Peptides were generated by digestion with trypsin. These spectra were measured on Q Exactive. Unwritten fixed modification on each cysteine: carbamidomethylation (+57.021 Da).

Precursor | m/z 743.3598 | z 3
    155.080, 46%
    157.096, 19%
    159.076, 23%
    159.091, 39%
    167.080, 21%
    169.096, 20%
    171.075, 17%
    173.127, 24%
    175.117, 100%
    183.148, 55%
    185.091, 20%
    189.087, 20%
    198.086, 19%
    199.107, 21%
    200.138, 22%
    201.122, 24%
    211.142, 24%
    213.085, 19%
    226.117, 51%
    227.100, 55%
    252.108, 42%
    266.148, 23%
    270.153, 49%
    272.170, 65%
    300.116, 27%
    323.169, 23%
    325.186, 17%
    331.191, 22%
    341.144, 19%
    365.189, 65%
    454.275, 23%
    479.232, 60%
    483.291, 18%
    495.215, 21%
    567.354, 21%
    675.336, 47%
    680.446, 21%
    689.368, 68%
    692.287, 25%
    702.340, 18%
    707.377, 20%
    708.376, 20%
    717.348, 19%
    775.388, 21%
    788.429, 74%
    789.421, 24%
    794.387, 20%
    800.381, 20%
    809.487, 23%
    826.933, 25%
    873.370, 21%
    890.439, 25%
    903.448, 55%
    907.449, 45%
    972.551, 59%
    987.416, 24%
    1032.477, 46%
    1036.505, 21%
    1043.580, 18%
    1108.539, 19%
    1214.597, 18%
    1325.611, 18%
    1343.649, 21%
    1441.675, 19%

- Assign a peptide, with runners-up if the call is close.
  - NLHNPIVQS(ph)LEDLEDQKR | 0.99

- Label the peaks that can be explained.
  175.117 -> y1; 675.336 -> y5; 903.448 -> y7; 1032.477 -> y8; 365.189 -> b3; 479.232 -> b4; 689.368 -> b6; 788.429 -> b7; 1325.611 -> b11; 1214.597 -> y10-H3PO4; 200.138 -> a2; 325.186 -> int. NPI

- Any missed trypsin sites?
  1 found, after K17.

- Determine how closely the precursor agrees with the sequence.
  Theoretical m/z 743.3618; mass error -2.6 ppm.

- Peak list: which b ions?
  b3, b4, b6, b7 and b11.

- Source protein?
  Kazrin (KAZN, F6UZD0, Macaca mulatta), residues 359 to 376; the same sequence is also encoded elsewhere (other genes: 1).